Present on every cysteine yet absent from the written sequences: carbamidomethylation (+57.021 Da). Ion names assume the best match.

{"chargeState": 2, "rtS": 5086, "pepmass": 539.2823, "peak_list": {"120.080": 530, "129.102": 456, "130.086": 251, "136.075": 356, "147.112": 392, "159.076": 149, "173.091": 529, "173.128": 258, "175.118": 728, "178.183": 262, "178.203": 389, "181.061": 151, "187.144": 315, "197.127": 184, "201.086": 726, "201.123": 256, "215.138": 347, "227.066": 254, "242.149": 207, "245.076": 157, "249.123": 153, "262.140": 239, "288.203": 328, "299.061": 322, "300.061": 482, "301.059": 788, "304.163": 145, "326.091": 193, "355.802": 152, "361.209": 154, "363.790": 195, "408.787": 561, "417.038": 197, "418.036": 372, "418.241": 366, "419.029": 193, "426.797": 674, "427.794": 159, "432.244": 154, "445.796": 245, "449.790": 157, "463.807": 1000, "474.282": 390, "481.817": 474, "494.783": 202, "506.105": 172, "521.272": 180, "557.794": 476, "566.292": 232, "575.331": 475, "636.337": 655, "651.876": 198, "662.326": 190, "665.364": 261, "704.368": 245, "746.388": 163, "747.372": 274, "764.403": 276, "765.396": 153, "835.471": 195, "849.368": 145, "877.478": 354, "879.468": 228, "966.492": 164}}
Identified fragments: 147.11 y(1); 262.14 y(2); 361.21 y(3); 432.24 y(4); 636.34 y(6); 764.40 y(7); 877.48 y(8); 201.09 b(2); 129.10 y(1)-H2O; 130.09 y(1)-NH3; 746.39 y(7)-H2O; 747.37 y(7)-NH3; 173.09 a(2); 120.08 imm(F)
Peptide call: AELQGFAVDK [99%]
Modified residues: none
Monoisotopic mass: 1076.5502 Da
Cleavages seen: 7 of 9
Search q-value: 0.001
Species: Homo sapiens
Specificity: one end was not made by the enzyme

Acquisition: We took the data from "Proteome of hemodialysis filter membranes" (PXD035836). Material from Homo sapiens was analysed. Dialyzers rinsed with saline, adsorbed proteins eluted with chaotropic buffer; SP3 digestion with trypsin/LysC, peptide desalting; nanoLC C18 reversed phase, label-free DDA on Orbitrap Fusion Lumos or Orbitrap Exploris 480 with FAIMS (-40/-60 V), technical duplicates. Enzymatic digestion was performed using trypsin. Fragmented by HCD.